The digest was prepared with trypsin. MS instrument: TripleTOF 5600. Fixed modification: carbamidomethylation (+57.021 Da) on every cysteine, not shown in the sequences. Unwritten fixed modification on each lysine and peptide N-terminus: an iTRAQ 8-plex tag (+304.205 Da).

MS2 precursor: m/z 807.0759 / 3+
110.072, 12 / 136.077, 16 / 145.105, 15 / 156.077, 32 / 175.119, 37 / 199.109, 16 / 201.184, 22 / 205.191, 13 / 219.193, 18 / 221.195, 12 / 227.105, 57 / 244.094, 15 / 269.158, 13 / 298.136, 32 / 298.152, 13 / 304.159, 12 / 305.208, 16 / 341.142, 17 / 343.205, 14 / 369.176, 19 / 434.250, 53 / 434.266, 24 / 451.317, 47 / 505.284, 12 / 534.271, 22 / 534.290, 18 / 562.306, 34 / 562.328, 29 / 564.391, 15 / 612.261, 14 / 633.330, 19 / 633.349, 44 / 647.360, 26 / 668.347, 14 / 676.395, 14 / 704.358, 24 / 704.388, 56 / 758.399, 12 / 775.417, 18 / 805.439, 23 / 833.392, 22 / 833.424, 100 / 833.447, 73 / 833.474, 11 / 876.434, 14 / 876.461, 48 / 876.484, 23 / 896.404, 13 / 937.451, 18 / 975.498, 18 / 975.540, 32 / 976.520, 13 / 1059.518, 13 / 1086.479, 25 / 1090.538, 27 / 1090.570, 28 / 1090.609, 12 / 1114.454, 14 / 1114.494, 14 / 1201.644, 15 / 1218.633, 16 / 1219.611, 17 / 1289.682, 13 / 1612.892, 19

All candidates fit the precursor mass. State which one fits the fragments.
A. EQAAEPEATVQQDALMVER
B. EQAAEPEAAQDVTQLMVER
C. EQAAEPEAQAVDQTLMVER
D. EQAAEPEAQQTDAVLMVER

EQAAEPEAAQDVTQLMVER, choice B. Matched fragment ions of the b and y series: 10 for A, 15 for B, 12 for C and 10 for D.

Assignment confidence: near certain
Marked peaks: 175.119 (y1), 304.159 (y2), 369.176 (AAEP internal), 434.250 (b1), 534.271 (y4), 562.306 (b2), 612.261 (PEAAQD internal), 633.349 (b3), 647.360 (y5), 676.395 (a4), 704.388 (b4), 758.399 (y6-NH3), 775.417 (y6), 805.439 (a5), 833.424 (b5), 876.461 (y7), 975.540 (y8), 1059.518 (b7), 1090.570 (y9), 1218.633 (y10)